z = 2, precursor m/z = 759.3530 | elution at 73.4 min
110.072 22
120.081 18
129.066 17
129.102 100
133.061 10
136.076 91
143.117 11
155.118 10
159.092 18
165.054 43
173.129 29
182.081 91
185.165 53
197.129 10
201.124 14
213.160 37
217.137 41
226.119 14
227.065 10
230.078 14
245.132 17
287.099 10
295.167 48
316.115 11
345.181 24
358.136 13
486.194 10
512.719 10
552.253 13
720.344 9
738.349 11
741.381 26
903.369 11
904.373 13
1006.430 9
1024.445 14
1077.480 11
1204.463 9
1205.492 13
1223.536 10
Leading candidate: MLGSYSVNDGAQLY
Confidence: fairly high
Chemical formula: C66H100N16O23S; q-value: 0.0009; From protein: Proteasome subunit alpha type-3 (PSMA3, P25788); Position in protein: 137-150; Organism: Homo sapiens; Order not fixed by the main ion series: M1-L2, G3-Y5, S6-V7, N8-G10, A11-Q12
Peaks accounted for: {"136.076": "Y immonium", "182.081": "y1", "217.137": "a2", "245.132": "b2", "287.099": "NDG internal", "295.167": "y2", "358.136": "NDGA internal", "552.253": "b5", "720.344": "b7-H2O", "738.349": "b7", "1006.430": "b10-H2O", "1024.445": "b10", "1223.536": "b12"}

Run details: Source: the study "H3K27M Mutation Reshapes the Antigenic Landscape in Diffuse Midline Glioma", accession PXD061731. The specimen is from Homo sapiens. The study asks how the H3K27M histone mutation shapes HLA class I peptide presentation in paediatric diffuse midline glioma. Patient-derived H3K27M-mutant cell lines and isogenic lines with the mutant allele knocked out were profiled by immunopeptidomics, basal and after IFN-gamma stimulation. This subset holds the untreated BT245 parental and knockout samples, each as two acetonitrile fraction pools. Experimental condition: strain: BT245; material: cells; genotype: H3K27M knockout (mutant H3F3A allele disrupted); health: diffuse midline glioma, H3K27-altered; treatment: untreated; medium: tumour stem medium; extract: HLA class I immunoprecipitation (W6/32). Protease digestion: not performed. For these measurements the instrument was Orbitrap Exploris 480 and fragmentation was done by HCD.